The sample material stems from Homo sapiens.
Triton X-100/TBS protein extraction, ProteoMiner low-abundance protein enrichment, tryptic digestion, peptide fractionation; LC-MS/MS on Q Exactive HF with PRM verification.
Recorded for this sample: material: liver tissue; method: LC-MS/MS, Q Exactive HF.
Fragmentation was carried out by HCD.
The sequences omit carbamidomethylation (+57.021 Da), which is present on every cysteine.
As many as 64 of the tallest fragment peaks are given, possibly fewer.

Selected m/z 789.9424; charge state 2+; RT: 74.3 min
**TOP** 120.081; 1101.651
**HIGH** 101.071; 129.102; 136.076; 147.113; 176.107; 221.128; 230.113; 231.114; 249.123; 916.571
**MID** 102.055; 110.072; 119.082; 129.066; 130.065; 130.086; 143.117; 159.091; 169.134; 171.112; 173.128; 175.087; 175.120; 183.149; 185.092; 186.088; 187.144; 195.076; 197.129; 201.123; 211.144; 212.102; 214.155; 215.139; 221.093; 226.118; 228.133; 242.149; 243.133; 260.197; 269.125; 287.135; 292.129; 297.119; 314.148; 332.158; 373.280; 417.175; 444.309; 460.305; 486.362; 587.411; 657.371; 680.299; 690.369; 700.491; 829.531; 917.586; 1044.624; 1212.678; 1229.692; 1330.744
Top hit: FTTQGQSELTLLLK
Confidence: 99%
Molecular formula: C71H119N17O23
Calculated mass: 1577.8665 Da
Intensity explained: 64%
Cleavages seen: 12 of 13
Protein match: eIF5-mimic protein 2 (BZW1, Q7L1Q6)
Species: Homo sapiens
Assigned peaks: Imm-F at 120.081 | y10 at 1101.651 | y1-H2O at 129.102 | y1 at 147.113 | b2 at 249.123 | a2 at 221.128 | b2-H2O at 231.114 | y8 at 916.571 | int. TQ at 230.113 | Imm-Q at 101.071 | y1-NH3 at 130.086 | y2 at 260.197 | b3-H2O at 332.158 | int. LT-H2O at 197.129 | y3 at 373.280 | int. QG at 186.088 | int. LT at 215.139 | int. TQ-H2O at 212.102 | y5 at 587.411 | y4 at 486.362 | y11-NH3 at 1212.678 | y11 at 1229.692 | y12 at 1330.744 | Imm-E at 102.055 | int. LT-CO at 187.144 | y6 at 700.491 | y9 at 1044.624 | y7 at 829.531 | int. EL at 243.133 | int. TQG at 287.135 | y12-NH3(2+) at 657.371 | int. TQG-H2O at 269.125